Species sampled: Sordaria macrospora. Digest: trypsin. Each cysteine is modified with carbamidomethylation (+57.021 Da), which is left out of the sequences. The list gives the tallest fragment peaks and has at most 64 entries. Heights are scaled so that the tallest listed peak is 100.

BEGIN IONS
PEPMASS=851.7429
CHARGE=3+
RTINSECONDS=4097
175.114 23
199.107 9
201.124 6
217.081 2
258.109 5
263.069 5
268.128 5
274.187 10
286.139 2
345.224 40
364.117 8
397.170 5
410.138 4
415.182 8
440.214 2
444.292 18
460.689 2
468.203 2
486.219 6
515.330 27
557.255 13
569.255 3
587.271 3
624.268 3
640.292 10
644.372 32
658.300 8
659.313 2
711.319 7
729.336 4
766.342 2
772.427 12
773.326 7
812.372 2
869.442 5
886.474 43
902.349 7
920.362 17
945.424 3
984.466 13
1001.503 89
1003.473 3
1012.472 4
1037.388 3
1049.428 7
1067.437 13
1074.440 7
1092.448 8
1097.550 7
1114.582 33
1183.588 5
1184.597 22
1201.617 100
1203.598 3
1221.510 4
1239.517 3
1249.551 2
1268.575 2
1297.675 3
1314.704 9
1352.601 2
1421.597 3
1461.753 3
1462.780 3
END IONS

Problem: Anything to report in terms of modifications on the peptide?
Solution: Yes - oxidation on M11.

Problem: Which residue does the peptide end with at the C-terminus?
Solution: Arginine (R).

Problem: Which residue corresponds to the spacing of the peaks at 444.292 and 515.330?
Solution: The separation is 71.038, consistent with alanine (A) at residue mass 71.037.

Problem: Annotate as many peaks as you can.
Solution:
199.107: int TP
201.124: int LS
217.081: int SE
258.109: int QE
263.069: int DM[Oxidation]
268.128: int PTS-H2O
274.187: y2
286.139: int PTS
345.224: y3
364.117: int TDM[Oxidation]
410.138: int DM[Oxidation]F
415.182: int PTSE
440.214: b5-H2O
444.292: y4
486.219: int PTSEA
515.330: y5
557.255: int PTSEAA
569.255: b6-H2O
587.271: b6
640.292: b7-H2O
644.372: y6
658.300: b7
729.336: b8
772.427: y7
812.372: b9-H2O
869.442: y8-NH3
886.474: y8
945.424: b10
984.466: y9-NH3
1001.503: y9
1074.440: b11-H2O
1092.448: b11
1097.550: y10-NH3
1114.582: y10
1184.597: y11-NH3
1201.617: y11
1221.510: b12-H2O
1239.517: b12
1297.675: y12-NH3
1314.704: y12
1352.601: b13
1461.753: y13

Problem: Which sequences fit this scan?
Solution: ATPTSEAATDM[Oxidation]FLSLDNQEAVAVR
Estimated confidence: 99%

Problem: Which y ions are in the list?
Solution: y2, y3, y4, y5, y6, y7, y8, y9, y10, y11, y12 and y13.

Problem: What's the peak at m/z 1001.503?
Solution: The peak at m/z 1001.503 comes from y9, that is, the last 9 residues (DNQEAVAVR), charge 1+.

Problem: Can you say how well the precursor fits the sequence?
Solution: The mass error is +0.2 ppm, as the calculated m/z is 851.7428.